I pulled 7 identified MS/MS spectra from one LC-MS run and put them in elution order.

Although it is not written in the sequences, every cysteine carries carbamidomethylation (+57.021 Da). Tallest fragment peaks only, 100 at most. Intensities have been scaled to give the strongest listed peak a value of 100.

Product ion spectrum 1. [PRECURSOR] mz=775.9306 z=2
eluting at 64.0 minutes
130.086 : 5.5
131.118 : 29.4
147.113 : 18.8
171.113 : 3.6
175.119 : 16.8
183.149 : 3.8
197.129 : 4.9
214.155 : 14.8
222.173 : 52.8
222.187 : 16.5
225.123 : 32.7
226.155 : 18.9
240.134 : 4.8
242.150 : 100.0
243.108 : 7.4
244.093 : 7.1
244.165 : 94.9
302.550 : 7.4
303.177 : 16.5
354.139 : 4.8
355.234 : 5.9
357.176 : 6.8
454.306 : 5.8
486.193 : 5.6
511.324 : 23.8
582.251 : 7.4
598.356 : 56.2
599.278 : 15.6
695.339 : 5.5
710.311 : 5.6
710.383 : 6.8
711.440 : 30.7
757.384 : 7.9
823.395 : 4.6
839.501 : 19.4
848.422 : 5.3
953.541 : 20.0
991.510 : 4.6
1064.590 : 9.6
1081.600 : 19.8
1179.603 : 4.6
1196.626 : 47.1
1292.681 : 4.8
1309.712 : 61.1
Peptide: IQIDQNQISGPIPK
Match confidence: 99%
Theoretical neutral mass: 1549.8464 Da | Protein: non-specific serine/threonine protein kinase (KK1_020310, A0A151U9V2)
Peak assignments: 130.09: y1-NH3+ | 147.11: y1+ | 214.16: a2+ | 225.12: b2-NH3+ | 226.16: y2-H2O+ | 242.15: b2+ | 243.11: int QN | 244.09: int DQ | 244.17: y2+ | 355.23: b3+ | 357.18: int QID | 454.31: y4+ | 486.19: int DQNQ | 511.32: y5+ | 598.36: y6+ | 695.34: b6-NH3+ | 710.38: y13-H2O++ | 711.44: y7+ | 823.40: b7-NH3+ | 839.50: y8+ | 953.54: y9+ | 1081.60: y10+ | 1179.60: y11-NH3+ | 1196.63: y11+ | 1292.68: y12-NH3+ | 1309.71: y12+

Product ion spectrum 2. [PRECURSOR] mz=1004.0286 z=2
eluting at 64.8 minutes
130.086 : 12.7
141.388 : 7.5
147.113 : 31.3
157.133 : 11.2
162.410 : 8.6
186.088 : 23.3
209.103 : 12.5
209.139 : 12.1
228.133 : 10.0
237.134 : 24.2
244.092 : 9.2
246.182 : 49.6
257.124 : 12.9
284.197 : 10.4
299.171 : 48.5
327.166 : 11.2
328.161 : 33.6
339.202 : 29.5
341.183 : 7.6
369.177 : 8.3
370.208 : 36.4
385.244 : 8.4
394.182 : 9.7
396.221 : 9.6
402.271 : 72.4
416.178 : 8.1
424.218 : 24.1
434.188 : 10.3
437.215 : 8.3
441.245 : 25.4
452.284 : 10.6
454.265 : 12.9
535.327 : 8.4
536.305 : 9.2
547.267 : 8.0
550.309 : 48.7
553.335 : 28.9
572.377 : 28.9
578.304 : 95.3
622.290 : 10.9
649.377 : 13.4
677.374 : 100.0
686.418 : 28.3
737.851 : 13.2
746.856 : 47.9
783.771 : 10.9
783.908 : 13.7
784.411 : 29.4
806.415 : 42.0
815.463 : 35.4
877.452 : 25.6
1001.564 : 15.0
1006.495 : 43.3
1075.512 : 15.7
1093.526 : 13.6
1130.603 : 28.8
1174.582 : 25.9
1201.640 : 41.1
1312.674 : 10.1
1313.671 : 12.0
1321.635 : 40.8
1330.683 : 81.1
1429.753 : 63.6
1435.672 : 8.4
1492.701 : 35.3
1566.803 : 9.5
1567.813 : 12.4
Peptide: AINAAHVEAESVENGIGVVK
Match confidence: 99%
Theoretical neutral mass: 2006.0433 Da | Protein: ATP-dependent 6-phosphofructokinase (PFK, A0A151T2V3)
Peak assignments: 130.09: y1-NH3+ | 147.11: y1+ | 157.13: a2+ | 186.09: int NA | 209.10: int AH | 209.14: int HV-CO | 228.13: int IN | 237.13: int HV | 244.09: int EN | 246.18: y2+ | 257.12: int NAA | 299.17: b3+ | 370.21: b4+ | 385.24: y4-NH3+ | 394.18: int NAAH | 402.27: y4+ | 424.22: b5-NH3+ | 437.22: int AHVE | 441.25: b5+ | 547.27: b11++ | 550.31: a6+ | 572.38: y6+ | 578.30: b6+ | 649.38: a7+ | 677.37: b7+ | 686.42: y7+ | 737.85: b15-H2O++ | 746.86: b15++ | 783.91: y15++ | 806.42: b8+ | 815.46: y8+ | 877.45: b9+ | 1001.56: y10+ | 1006.50: b10+ | 1075.51: b11-H2O+ | 1093.53: b11+ | 1130.60: y11+ | 1174.58: b12-H2O+ | 1201.64: y12+ | 1312.67: y13-H2O+ | 1313.67: y13-H2O+ iso1 | 1321.64: b13+ | 1330.68: y13+ | 1429.75: y14+ | 1435.67: b14+ | 1492.70: b15+ | 1566.80: y15+ | 1567.81: y15+ iso1

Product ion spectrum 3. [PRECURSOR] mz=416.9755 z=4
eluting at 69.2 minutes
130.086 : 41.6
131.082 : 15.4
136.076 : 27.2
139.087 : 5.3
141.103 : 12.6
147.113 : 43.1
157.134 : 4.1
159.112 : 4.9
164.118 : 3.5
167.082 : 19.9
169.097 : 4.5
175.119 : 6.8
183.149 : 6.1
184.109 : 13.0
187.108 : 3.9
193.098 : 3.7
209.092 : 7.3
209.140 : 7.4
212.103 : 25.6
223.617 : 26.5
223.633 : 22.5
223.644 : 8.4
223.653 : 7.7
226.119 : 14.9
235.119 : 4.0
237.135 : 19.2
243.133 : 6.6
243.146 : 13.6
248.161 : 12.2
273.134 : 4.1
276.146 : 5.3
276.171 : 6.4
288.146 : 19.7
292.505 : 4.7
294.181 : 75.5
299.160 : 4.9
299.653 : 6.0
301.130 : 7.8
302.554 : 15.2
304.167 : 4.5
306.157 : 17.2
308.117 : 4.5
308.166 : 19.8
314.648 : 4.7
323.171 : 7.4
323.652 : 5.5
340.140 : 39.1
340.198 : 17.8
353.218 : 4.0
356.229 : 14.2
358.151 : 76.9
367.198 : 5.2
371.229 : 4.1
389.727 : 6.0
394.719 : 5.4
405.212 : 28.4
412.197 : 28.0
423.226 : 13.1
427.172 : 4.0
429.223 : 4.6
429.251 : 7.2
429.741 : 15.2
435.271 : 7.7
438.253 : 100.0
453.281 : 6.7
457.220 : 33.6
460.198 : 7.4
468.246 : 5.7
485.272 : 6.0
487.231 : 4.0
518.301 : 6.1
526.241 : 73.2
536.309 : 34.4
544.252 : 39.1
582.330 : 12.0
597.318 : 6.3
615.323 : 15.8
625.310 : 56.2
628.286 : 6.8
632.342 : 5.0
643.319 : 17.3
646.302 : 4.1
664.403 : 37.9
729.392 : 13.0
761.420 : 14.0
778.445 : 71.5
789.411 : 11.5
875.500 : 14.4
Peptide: GYHVSVFPNKLEFK
Match confidence: 99%
Theoretical neutral mass: 1663.8722 Da | Protein: Subtilisin-like protease (KK1_002088, A0A151SM62)
Peak assignments: 130.09: y1-NH3+ | 136.08: imm. Y | 147.11: y1+ | 159.11: int VS-CO | 169.10: int VS-H2O | 184.11: int PN-CO | 187.11: int VS | 193.10: a2+ | 209.14: int HV-CO | 212.10: int PN | 237.14: int HV | 243.13: int LE | 243.15: int NK | 273.13: int YH-CO | 276.17: y2-H2O+ | 292.51: y7+++ | 294.18: y2+ | 301.13: int YH | 340.14: b3-H2O+ | 340.20: int PNK | 353.22: int KLE-H2O | 356.23: int NKL | 358.15: b3+ | 371.23: int KLE | 389.73: y6++ | 405.21: y3-H2O+ | 423.23: y3+ | 429.22: a4+ | 429.25: y7-H2O++ | 429.74: y7-NH3++ | 438.25: y7++ | 453.28: int PNKL | 457.22: b4+ | 485.27: int NKLE | 487.23: int YHVS | 518.30: y4-H2O+ | 526.24: b5-H2O+ | 536.31: y4+ | 544.25: b5+ | 615.32: a6+ | 625.31: b6-H2O+ | 643.32: b6+ | 664.40: y5+ | 729.39: int PNKLEF | 761.42: y6-NH3+ | 778.45: y6+ | 875.50: y7+

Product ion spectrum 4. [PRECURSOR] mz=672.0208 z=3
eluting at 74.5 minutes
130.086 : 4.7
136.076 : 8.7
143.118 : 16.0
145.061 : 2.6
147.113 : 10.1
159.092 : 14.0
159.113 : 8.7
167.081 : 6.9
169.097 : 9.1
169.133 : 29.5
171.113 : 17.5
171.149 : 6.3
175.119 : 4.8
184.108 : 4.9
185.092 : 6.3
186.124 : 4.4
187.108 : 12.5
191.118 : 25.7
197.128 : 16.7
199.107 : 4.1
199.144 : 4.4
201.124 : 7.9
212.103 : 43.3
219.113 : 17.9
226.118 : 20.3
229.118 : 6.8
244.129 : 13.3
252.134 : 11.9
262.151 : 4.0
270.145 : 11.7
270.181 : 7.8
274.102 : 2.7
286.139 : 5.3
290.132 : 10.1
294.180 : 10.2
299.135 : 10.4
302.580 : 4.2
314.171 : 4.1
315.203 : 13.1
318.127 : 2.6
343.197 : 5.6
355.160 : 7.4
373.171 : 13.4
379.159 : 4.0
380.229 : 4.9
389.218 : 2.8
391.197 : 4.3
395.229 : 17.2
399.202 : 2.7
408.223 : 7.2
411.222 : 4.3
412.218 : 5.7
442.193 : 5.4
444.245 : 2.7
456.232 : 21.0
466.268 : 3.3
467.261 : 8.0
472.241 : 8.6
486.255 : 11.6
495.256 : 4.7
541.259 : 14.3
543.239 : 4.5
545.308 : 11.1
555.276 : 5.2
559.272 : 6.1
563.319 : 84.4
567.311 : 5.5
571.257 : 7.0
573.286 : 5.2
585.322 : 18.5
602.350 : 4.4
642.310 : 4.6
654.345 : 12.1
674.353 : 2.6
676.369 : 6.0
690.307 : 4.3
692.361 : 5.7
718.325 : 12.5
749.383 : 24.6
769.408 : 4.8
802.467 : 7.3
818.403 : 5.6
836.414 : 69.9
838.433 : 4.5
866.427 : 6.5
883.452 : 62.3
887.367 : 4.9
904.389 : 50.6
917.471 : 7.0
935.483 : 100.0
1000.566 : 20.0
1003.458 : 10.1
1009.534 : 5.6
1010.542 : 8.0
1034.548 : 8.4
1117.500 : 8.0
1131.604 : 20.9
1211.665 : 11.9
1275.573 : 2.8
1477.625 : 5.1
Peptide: VSGVEISPNPVVSGEPATFK
Match confidence: 99%
Theoretical neutral mass: 2013.0419 Da | Protein: Phosphatidylglycerol/phosphatidylinositol transfer protein (KK1_038969, A0A151RAP7)
Peak assignments: 130.09: y1-NH3+ | 145.06: int SG | 147.11: y1+ | 159.11: a2+ | 167.08: int SP-H2O | 169.10: b2-H2O+ | 169.13: int PV-CO | 171.15: int VV-CO | 184.11: int PN-CO | 185.09: int SP | 187.11: b2+ | 197.13: int PV | 199.14: int VV | 201.12: int IS | 212.10: int PN | 226.12: b3-H2O+ | 229.12: int VE | 244.13: b3+ | 252.13: int PAT-H2O | 270.15: int PAT | 274.10: int SGE | 286.14: int GVE | 294.18: y2+ | 299.14: int SPN | 315.20: a4+ | 343.20: b4+ | 355.16: int GEPA | 373.17: int SGVE | 395.23: y3+ | 408.22: int PNPV | 412.22: int ISPN | 444.25: a5+ | 466.27: y4+ | 472.24: b5+ | 545.31: y5-H2O+ | 563.32: y5+ | 567.31: b6-H2O+ | 585.32: b6+ | 654.35: b7-H2O+ | 674.35: y6-H2O+ | 692.36: y6+ | 749.38: y7+ | 769.41: b8+ | 818.40: y8-H2O+ | 836.41: y8+ | 866.43: b9-NH3+ | 883.45: b9+ | 917.47: y9-H2O+ | 935.48: y9+ | 1034.55: y10+ | 1131.60: y11+

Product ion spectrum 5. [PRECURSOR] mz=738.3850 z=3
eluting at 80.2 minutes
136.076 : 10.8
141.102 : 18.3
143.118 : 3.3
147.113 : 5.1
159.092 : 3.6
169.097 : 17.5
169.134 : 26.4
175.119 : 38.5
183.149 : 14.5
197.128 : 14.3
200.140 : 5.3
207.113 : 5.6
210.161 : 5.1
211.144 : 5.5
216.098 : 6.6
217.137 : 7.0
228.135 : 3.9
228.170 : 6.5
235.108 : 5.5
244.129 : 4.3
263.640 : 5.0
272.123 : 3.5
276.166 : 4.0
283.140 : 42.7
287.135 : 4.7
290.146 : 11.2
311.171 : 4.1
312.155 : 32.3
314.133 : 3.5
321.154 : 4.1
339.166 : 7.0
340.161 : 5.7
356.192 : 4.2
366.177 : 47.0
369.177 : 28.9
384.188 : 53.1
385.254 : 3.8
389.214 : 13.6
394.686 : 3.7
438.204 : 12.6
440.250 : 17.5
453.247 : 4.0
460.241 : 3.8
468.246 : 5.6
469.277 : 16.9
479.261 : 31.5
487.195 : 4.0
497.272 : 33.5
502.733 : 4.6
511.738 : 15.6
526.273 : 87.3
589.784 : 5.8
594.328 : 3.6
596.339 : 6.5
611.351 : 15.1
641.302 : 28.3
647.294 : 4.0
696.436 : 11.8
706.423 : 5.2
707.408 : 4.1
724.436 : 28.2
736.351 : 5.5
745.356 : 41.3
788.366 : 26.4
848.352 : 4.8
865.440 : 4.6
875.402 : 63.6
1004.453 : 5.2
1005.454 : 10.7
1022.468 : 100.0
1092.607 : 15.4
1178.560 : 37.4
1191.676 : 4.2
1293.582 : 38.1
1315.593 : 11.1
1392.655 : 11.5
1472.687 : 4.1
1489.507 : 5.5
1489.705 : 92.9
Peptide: KVPANTIPVDGVFSFDHVDR
Match confidence: 99%
Theoretical neutral mass: 2212.1277 Da | Protein: Gibberellin receptor GID1L2 (KK1_010781, A0A151TWX3)
Peak assignments: 141.10: int PA-CO | 169.10: int PA | 169.13: int VP-CO | 175.12: y1+ | 197.13: int VP | 207.11: int FS-CO | 210.16: b2-H2O+ | 211.14: b2-NH3+ | 216.10: int NT | 228.17: b2+ | 235.11: int FS | 263.64: y4++ | 272.12: int VDG | 283.14: int PAN | 287.14: int ANT | 290.15: y2+ | 312.16: int PVD | 321.15: y5++ | 369.18: int PVDG | 384.19: int PANT | 389.21: y3+ | 394.69: y6++ | 438.20: y7++ | 468.25: int PVDGV | 487.20: int SFDH | 497.27: int PANTI | 502.73: y8-H2O++ | 511.74: y8++ | 526.27: y4+ | 589.78: y10++ | 594.33: b6-NH3+ | 596.34: b12++ | 611.35: b6+ | 641.30: y5+ | 647.29: y11++ | 696.44: a7+ | 706.42: b7-H2O+ | 707.41: b7-NH3+ | 724.44: b7+ | 736.35: y13-H2O++ | 745.36: y13++ | 788.37: y6+ | 875.40: y7+ | 1004.45: y8-H2O+ | 1022.47: y8+ | 1092.61: b11+ | 1178.56: y10+ | 1191.68: b12+ | 1293.58: y11+ | 1392.66: y12+ | 1472.69: y13-NH3+ | 1489.71: y13+

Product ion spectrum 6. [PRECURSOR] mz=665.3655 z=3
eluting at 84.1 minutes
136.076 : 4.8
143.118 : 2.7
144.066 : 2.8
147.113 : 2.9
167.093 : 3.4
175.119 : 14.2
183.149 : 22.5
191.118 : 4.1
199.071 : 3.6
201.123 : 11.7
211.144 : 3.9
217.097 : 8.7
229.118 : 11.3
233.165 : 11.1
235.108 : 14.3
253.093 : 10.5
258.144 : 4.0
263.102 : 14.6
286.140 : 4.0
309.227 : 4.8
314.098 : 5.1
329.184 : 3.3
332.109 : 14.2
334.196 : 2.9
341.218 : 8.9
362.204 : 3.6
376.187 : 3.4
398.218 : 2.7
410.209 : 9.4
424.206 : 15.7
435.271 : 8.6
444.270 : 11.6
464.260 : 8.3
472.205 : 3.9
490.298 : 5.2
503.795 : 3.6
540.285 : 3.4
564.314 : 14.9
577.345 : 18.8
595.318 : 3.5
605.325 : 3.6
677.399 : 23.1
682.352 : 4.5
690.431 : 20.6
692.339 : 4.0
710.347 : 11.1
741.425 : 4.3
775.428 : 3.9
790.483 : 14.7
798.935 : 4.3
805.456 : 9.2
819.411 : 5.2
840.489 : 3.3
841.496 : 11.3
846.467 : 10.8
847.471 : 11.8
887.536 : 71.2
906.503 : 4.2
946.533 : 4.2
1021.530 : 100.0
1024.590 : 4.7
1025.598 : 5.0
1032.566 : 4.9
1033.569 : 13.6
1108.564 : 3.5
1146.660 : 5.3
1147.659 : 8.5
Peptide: LFHDKESLHPLLEFLR
Match confidence: 99%
Theoretical neutral mass: 1993.0785 Da | Protein: Sucrose synthase (KK1_004072, A0A151SSH8)
Peak assignments: 175.12: y1+ | 233.17: a2+ | 398.22: b3+ | 435.27: y3+ | 444.27: y7++ | 503.80: y8-H2O++ | 564.31: y4+ | 677.40: y5+ | 741.43: y12++ | 790.48: y6+ | 798.94: y13++ | 887.54: y7+ | 1024.59: y8+ | 1025.60: y8+ iso1

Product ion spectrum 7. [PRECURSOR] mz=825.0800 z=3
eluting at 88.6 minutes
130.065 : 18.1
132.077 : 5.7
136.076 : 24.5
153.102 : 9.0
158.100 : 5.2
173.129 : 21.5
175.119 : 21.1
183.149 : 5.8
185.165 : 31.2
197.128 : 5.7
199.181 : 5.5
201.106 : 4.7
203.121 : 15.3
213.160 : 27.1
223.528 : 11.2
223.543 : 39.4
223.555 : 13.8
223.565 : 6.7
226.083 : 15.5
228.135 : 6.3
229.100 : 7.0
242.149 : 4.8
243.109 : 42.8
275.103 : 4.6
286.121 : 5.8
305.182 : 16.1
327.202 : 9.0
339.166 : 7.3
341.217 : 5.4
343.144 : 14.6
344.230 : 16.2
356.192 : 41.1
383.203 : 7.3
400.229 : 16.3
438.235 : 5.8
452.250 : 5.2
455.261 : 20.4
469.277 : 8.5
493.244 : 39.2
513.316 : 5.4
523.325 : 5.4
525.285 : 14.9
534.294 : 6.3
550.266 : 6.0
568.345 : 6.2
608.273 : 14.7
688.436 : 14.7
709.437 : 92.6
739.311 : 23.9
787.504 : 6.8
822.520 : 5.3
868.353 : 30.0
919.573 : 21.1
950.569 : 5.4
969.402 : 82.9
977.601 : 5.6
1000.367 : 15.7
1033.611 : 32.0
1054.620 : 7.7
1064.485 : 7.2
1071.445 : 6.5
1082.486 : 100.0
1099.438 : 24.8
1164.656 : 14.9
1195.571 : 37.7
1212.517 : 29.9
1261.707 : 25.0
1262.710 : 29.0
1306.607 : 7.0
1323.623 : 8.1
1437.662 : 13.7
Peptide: SIEEDEHCVIPMGGPLPVLPQR
Match confidence: 99%
Theoretical neutral mass: 2472.2141 Da | Protein: lycopene beta-cyclase (KK1_032074, A0A151RUY9)
Peak assignments: 173.13: a2+ | 175.12: y1+ | 286.12: int PMG | 343.14: int PMGG | 383.20: y3-NH3+ | 400.23: y3+ | 513.32: y4+ | 709.44: y6+ | 822.52: y7+ | 919.57: y8+ | 1000.37: b8+ | 1033.61: y10+ | 1071.45: a9+ | 1099.44: b9+ | 1164.66: y11+ | 1212.52: b10+ | 1261.71: y12+ | 1262.71: y12+ iso1
Probably mixed in: VLNQLLTEMDGMSAK (2+), giving 213.16: b2+ | 305.18: y3+ | 327.20: b3+ | 455.26: b4+ | 493.24: y5+ | 568.35: b5+ | 608.27: y6+ | 739.31: y7+ | 868.35: y8+ | 969.40: y9+ | 1082.49: y10+ | 1195.57: y11+ | 1323.62: y12+

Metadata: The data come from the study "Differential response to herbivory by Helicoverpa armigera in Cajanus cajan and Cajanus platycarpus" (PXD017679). The material is from Cajanus cajan. Leaf proteomes of pod borer susceptible Cajanus cajan and resistant wild relative Cajanus platycarpus are compared after Helicoverpa armigera herbivory. The design likely includes control and herbivore-fed leaves at time points such as 96 h. The sample: material: leaf. The peptides result from digestion with trypsin. The peptides were measured on Q Exactive HF.